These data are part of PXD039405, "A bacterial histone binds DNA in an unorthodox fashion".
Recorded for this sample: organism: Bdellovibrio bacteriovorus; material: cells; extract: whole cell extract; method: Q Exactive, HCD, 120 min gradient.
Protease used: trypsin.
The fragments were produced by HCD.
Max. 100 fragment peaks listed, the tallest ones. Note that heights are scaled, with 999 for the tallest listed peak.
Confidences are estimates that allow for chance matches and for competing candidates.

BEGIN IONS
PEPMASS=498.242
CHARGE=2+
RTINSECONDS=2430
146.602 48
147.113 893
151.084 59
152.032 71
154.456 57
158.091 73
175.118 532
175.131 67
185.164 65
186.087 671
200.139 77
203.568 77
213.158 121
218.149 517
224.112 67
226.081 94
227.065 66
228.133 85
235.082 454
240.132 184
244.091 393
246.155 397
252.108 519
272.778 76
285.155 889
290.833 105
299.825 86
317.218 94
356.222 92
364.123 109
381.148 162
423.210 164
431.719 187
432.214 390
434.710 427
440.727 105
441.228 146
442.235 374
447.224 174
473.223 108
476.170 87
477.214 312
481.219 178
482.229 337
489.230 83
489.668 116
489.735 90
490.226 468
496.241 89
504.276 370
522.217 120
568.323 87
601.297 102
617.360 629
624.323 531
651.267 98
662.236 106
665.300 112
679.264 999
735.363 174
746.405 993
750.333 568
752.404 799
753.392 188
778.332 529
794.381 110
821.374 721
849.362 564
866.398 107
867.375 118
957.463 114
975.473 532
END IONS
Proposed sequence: DQQGVEVAK with a sodium ion in place of a proton (+21.982 Da) (unlocalised)
Posterior probability: 0.90
From protein: Transcription termination factor Rho (rho, Q6MRL2)
Neutral mass: 994.469 Da
Fragment assignments: b(6) = 679.264 | y(1) = 147.113 | QGV internal = 285.155 | a(8) = 821.374 | a(7) = 750.333 | b(8) = 849.362 | y(6) = 624.323 | b(7) = 778.332 | y(2) = 218.149 | b(2) = 244.091 | y(8)-NH3^2 = 432.214 | y(8)-H2O^2 = 431.719 | y(7)-NH3 = 735.363 | b(6)-NH3 = 662.236 | y(8)^2 = 440.727 | a(6) = 651.267 | b(2)-H2O = 226.081 | y(3) = 317.218 | p-H2O^2 M+1 = 489.735 | p-H2O^2 = 489.230 | y(2)-H2O = 200.139 | b(2)-NH3 = 227.065